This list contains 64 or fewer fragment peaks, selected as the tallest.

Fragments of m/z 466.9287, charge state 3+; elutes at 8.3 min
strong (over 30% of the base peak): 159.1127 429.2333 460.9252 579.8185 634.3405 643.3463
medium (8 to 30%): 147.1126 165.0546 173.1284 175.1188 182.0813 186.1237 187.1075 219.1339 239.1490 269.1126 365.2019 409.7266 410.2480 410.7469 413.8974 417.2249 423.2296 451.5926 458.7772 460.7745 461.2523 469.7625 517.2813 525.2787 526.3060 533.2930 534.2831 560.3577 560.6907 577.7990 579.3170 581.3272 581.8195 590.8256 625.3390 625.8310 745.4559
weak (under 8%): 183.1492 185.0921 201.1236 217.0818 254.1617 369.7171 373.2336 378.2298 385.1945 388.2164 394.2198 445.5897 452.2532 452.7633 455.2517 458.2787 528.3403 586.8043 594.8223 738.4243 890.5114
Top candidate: LPRKGGEQGKESL - almost certain
Precursor error: +1.1 ppm | Explained intensity: 42% | Bonds covered: 7 of 12 | Species: Homo sapiens | Order not shown by the fragments: R3-E7, G9-K10
Interpreted peaks:
219.1339  y_2
533.2930  y_5
594.8223  y_11^2
643.3463  y_12^2
429.2333  y_12^3
738.4243  b_7
369.7171  b_7^2
526.3060  b_10^2
590.8256  b_11^2
634.3405  b_12^2
201.1236  y_2-H2O
175.1188  b_3-H2O^2
581.8195  b_11-H2O^2
625.3390  b_12-H2O^2
625.8310  b_12-NH3^2
183.1492  a_2
460.9252  parent-H2O^3
461.2523  parent-NH3^3

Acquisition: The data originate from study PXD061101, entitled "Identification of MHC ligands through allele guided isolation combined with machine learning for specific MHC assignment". The sample derives from Homo sapiens. Sample conditions: strain: LP-1; material: cell line MHC class I immunopeptides; extract: 20% acetonitrile C18 elution. No protease was added before measurement. The instrument in this experiment was Q Exactive; ions were fragmented by HCD.